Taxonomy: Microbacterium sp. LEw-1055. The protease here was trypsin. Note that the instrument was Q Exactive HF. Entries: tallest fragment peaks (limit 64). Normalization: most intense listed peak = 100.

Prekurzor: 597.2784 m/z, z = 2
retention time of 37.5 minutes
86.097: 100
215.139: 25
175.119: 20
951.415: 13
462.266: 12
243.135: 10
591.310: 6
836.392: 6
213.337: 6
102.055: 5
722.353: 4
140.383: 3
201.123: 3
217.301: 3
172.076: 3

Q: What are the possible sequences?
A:
- IEDNMESISR - 0.99

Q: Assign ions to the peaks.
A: imm. L/I (86.097) | imm. E (102.055) | y1 (175.119) | internal SI (201.123) | a2 (215.139) | b2 (243.135) | y4 (462.266) | y5 (591.310) | y6 (722.353) | y7 (836.392) | y8 (951.415)

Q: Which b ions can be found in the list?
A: b2.

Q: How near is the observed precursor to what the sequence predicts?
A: The calculated m/z equals 597.2770; accordingly, the error equals +2.4 ppm.

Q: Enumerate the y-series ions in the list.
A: y1, y4, y5, y6, y7 and y8.

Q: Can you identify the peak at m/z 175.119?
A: Ion y1 is the peak at m/z 175.119: the last residue (R), charge 1+.